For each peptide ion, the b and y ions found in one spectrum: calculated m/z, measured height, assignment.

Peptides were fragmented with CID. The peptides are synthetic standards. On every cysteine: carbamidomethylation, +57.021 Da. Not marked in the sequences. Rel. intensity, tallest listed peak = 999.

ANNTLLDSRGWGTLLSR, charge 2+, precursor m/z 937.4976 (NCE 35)
[375.24] 20 [y3] | [401.18] 20 [b4] | [488.32] 30 [y4] | [514.26] 40 [b5] |
[523.30] 10 [y9(2+)] | [566.81] 999 [y10(2+)] | [589.37] 30 [y5] | [624.33] 40 [y11(2+)] |
[627.35] 30 [b6] | [646.39] 110 [y6] | [680.87] 20 [y12(2+)] | [693.84] 10 [b13(2+)] |
[737.41] 40 [y13(2+)] | [742.37] 70 [b7] | [787.94] 60 [y14(2+)] | [806.93] 20 [b15(2+)] |
[829.41] 10 [b8] | [832.47] 70 [y7] | [844.96] 70 [y15(2+)] | [850.44] 10 [b16(2+)] |
[889.49] 350 [y8] | [901.98] 40 [y16(2+)] | [985.51] 100 [b9] | [1042.53] 30 [b10] |
[1132.62] 340 [y10] | [1228.61] 50 [b11] | [1247.65] 20 [y11] | [1285.63] 30 [b12] |
[1386.68] 30 [b13] | [1499.76] 40 [b14] | [1612.84] 40 [b15] | [1699.88] 70 [b16]

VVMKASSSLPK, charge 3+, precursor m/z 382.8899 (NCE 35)
[199.14] 150 [b2] | [244.17] 20 [y2] | [409.24] 20 [y8(2+)] | [444.28] 10 [y4] |
[474.76] 999 [y9(2+)] | [524.30] 230 [y10(2+)] | [689.38] 30 [y7]

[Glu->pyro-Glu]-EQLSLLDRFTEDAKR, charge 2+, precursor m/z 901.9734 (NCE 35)
[303.21] 20 [y2] | [353.18] 40 [b3] | [374.25] 549 [y3] | [440.21] 50 [b4] |
[469.26] 10 [b8(2+)] | [489.28] 170 [y4] | [511.77] 779 [y8(2+)] | [542.79] 20 [b9(2+)] |
[553.30] 40 [b5] | [569.29] 20 [y9(2+)] | [618.32] 30 [y5] | [625.83] 100 [y10(2+)] |
[657.84] 20 [b11(2+)] | [666.38] 50 [b6] | [682.37] 40 [y11(2+)] | [715.35] 20 [b12(2+)] |
[719.37] 70 [y6] | [725.89] 40 [y12(2+)] | [781.41] 20 [b7] | [782.43] 70 [y13(2+)] |
[814.92] 30 [b14(2+)] | [846.46] 50 [y14(2+)] | [866.44] 200 [y7] | [937.51] 90 [b8] |
[1022.54] 40 [y8] | [1084.58] 40 [b9] | [1137.56] 10 [y9] | [1185.63] 40 [b10] |
[1314.67] 230 [b11] | [1429.70] 999 [b12] | [1500.73] 100 [b13] | [1628.83] 460 [b14]

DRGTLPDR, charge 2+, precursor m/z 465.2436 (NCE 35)
[175.12] 230 [y1] | [272.14] 110 [b2] | [378.19] 30 [b7(2+)] | [387.20] 100 [y3] |
[407.73] 999 [y7(2+)] | [430.20] 30 [b4] | [500.28] 30 [y4] | [543.29] 80 [b5] |
[601.33] 20 [y5] | [640.34] 80 [b6] | [658.35] 170 [y6] | [755.37] 390 [b7]

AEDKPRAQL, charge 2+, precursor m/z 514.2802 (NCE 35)
[201.09] 80 [b2] | [244.15] 120 [y4(2+)] | [316.11] 80 [b3] | [356.73] 220 [y6(2+)] |
[384.70] 10 [b7(2+)] | [414.24] 749 [y7(2+)] | [444.21] 30 [b4] | [448.73] 150 [b8(2+)] |
[478.76] 40 [y8(2+)] | [487.30] 30 [y4] | [584.35] 999 [y5] | [697.36] 30 [b6] |
[712.45] 100 [y6] | [768.40] 20 [b7] | [827.47] 140 [y7]

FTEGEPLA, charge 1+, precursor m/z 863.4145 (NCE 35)
[300.19] 579 [y3] | [378.17] 60 [b3] | [429.23] 50 [y4] | [435.19] 40 [b4] |
[486.26] 90 [y5] | [564.23] 999 [b5] | [615.30] 140 [y6] | [661.28] 100 [b6] |
[716.35] 40 [y7] | [774.37] 989 [b7]

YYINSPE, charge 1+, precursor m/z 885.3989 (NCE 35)
[327.13] 80 [b2] | [332.15] 50 [y3] | [440.22] 60 [b3] | [446.19] 120 [y4] |
[554.26] 100 [b4] | [559.27] 90 [y5] | [641.29] 999 [b5] | [722.34] 10 [y6] |
[738.35] 40 [b6]

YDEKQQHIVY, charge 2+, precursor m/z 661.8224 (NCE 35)
[279.10] 80 [b2] | [281.15] 80 [y2] | [394.23] 10 [y3] | [408.14] 40 [b3] |
[458.26] 10 [y7(2+)] | [465.21] 120 [b7(2+)] | [521.75] 460 [b8(2+)] | [522.78] 220 [y8(2+)] |
[531.29] 60 [y4] | [536.24] 20 [b4] | [571.29] 999 [b9(2+)] | [580.29] 60 [y9(2+)] |
[787.41] 20 [y6] | [792.35] 50 [b6] | [915.50] 30 [y7] | [929.41] 90 [b7] |
[1042.50] 160 [b8] | [1044.55] 10 [y8]